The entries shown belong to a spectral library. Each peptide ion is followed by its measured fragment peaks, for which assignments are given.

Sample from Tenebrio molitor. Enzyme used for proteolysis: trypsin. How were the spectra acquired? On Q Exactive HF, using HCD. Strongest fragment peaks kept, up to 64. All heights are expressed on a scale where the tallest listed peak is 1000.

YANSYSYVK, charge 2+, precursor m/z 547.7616
<peaks>
110.071, 26
119.050, 38
120.081, 106
129.102, 98 (y1-18)
130.086, 47 (y1-17)
136.076, 1000 (imm. Y)
143.118, 106
147.043, 18
147.113, 93 (y1)
158.093, 14 (int(AN-28))
162.091, 18
171.112, 52
173.129, 25
174.088, 15 (int(NS-28))
175.119, 51
186.087, 16 (int(AN))
200.021, 94
201.123, 19
202.082, 23 (int(NS))
207.113, 461 (a2)
215.139, 20
221.128, 17
223.108, 21 (int(SY-28))
227.103, 15
228.171, 14 (y2-18)
230.150, 14
233.164, 16
235.107, 151 (b2)
244.063, 17
246.181, 62 (y2)
251.102, 40 (int(SY))
320.123, 24 (int(SYS-18))
338.134, 14 (int(SYS))
349.151, 19 (b3)
365.144, 24 (int(NSY))
396.155, 16 (int(YSY-18))
409.245, 52 (y3)
414.166, 14 (int(YSY))
434.166, 35
435.161, 15
452.175, 24 (int(NSYS))
483.187, 37
496.276, 91 (y4)
538.316, 16
561.339, 14
579.220, 15
580.207, 17
597.228, 32
659.340, 65 (y5)
676.362, 38
696.284, 25
698.396, 15
746.372, 80 (y6)
753.398, 18
777.412, 38
835.383, 26
842.403, 20 (y7-18)
843.389, 50 (y7-17)
854.477, 15
860.414, 204 (y7)
914.430, 40 (y8-17)
922.454, 14
924.479, 28
931.452, 114 (y8)
</peaks>
ID confidence: very strong

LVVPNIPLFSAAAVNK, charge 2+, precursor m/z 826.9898
<peaks>
110.072, 48
113.059, 37
120.081, 213 (imm. F)
129.102, 95 (y1-18)
131.118, 38
136.076, 94
147.113, 85 (y1)
159.092, 38
175.119, 35
183.148, 35 (int(IP-28))
184.108, 49 (int(PN-28))
185.165, 350 (a2)
197.128, 54 (int(VP))
200.140, 38 (int(NI-28))
211.144, 47 (int(IP))
212.103, 959 (int(PN))
213.159, 674 (b2)
216.098, 67
226.118, 41
228.134, 31 (int(NI))
240.098, 33
242.149, 50 (int(AAV))
243.134, 31
261.156, 90 (y2)
280.165, 30
297.192, 93
311.171, 79 (int(VPN))
312.228, 44 (b3)
325.186, 431 (int(PNI))
358.213, 42 (int(PLF))
359.192, 53
360.224, 30 (y3)
363.167, 33
396.262, 61
397.210, 44
424.254, 63 (int(VPNI))
431.264, 65 (y4)
438.273, 43 (int(NIPL))
502.298, 65 (y5)
509.283, 34
516.282, 32 (int(PLFSA))
537.345, 51
543.281, 38
573.334, 40 (y6)
587.321, 80 (int(PLFSAA))
636.408, 30 (b6)
640.350, 36
658.357, 166
660.370, 117 (y7)
671.381, 39 (y13(2+))
682.391, 33 (int(PNIPLF))
757.423, 121
807.435, 105 (y8)
809.449, 46
920.522, 50 (y9)
972.504, 43
982.540, 42
999.557, 32 (y10-18)
1000.550, 48 (y10-17)
1017.572, 1000 (y10)
1052.520, 31
1130.657, 67 (y11)
1244.696, 43 (y12)
1341.756, 277 (y13)
</peaks>
ID confidence: very strong

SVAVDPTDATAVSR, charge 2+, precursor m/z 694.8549
<peaks>
110.072, 188
120.081, 46
129.102, 233
130.086, 104
136.076, 254
143.118, 181
147.113, 197
159.076, 113
159.113, 353 (a2)
171.113, 112
175.119, 166 (y1)
183.113, 125
186.088, 43
187.072, 280
187.108, 463 (b2)
193.097, 88
199.181, 213
202.083, 104
227.175, 130
228.135, 62
240.135, 41 (b3-18)
247.108, 169
251.103, 53
258.109, 161
258.145, 632 (b3)
263.139, 42
265.118, 240
275.103, 45
276.156, 65
286.140, 178 (int(AVD))
327.129, 47
329.218, 64 (a4)
345.141, 42
357.217, 60 (b4)
389.240, 78
417.247, 44
432.255, 45 (y4)
435.203, 45
459.239, 166 (y9(2+))
483.073, 54
516.755, 42 (y10(2+))
533.305, 51 (y5)
552.304, 154
563.264, 41
572.267, 54
604.343, 169 (y6)
651.381, 65
719.368, 95 (y7)
731.351, 590
818.383, 665
820.414, 81 (y8)
895.445, 70
917.469, 1000 (y9)
931.468, 194
961.493, 84
1015.450, 43
1032.496, 429 (y10)
1041.555, 40
1045.507, 148
1096.512, 81
1131.577, 104
1132.551, 169
1161.580, 124
1202.603, 106 (y12)
</peaks>
ID confidence: very strong

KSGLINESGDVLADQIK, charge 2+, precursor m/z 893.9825
<peaks>
110.072, 132
120.081, 300
126.055, 262
129.103, 862 (y1-18)
130.086, 213 (y1-17)
133.043, 186
136.076, 124
138.055, 219
143.118, 123
147.113, 415 (y1)
168.066, 125
175.119, 199
201.034, 338
201.086, 190
204.086, 337
227.104, 125
244.094, 123
260.198, 277 (y2)
314.135, 136
371.233, 185 (y3-17)
385.171, 156
386.244, 125 (b4)
471.336, 136
499.325, 207 (b5)
503.284, 179 (y4)
574.321, 167 (y5)
610.364, 151
618.323, 156
628.371, 194
668.301, 131
780.328, 121
786.492, 138
873.471, 141
875.392, 219
876.375, 285
877.411, 128
880.379, 266
881.383, 285
882.368, 196
884.979, 127 (prec-18(2+))
885.482, 158 (prec-18(2+) M+1)
885.972, 133
886.466, 244 (b9)
889.488, 136
958.531, 175 (y9)
974.517, 182
982.421, 144
1001.492, 179 (b10)
1045.555, 438 (y10)
1100.562, 188 (b11)
1101.556, 1000
1110.479, 146
1111.501, 121
1157.616, 400
1166.607, 474
1167.093, 481
1174.596, 260 (y11)
1213.660, 140
1214.644, 219
1275.643, 244
1288.632, 301 (y12)
1346.675, 234
1399.716, 187 (b14)
1401.717, 179 (y13)
</peaks>
ID confidence: very strong

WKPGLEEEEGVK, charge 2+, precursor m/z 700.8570
<peaks>
126.055, 42
129.102, 693 (y1-18)
130.087, 43 (y1-17)
136.076, 50
143.118, 67
147.113, 100 (y1)
155.081, 52
159.092, 279 (imm. W)
170.060, 299
175.119, 59
178.053, 190
184.108, 49
184.144, 107
185.129, 134
199.180, 182
202.155, 133
216.098, 51
227.175, 146
228.135, 50
240.097, 62
255.109, 63
257.124, 72
270.158, 98
273.119, 122
284.197, 74
290.146, 43
296.160, 94
298.155, 692 (b2-17)
312.202, 90
313.186, 188
315.181, 124 (b2)
330.214, 58
368.194, 68
371.230, 47
383.162, 45
386.203, 109
388.256, 52
397.210, 48 (int(PGLE))
400.219, 45
401.176, 90
424.255, 54
439.230, 76
457.244, 67
464.250, 54
474.264, 64
481.279, 92
499.288, 132
514.264, 69
516.316, 66
543.770, 226 (y10(2+))
592.312, 52
607.816, 80 (y11(2+))
627.349, 94
683.414, 75
690.329, 66 (y6)
784.334, 78
819.370, 57 (y7)
841.348, 51
912.432, 45
940.424, 96
989.478, 113 (y9)
1068.521, 43 (y10-18)
1086.531, 1000 (y10)
1175.545, 44
</peaks>
ID confidence: very strong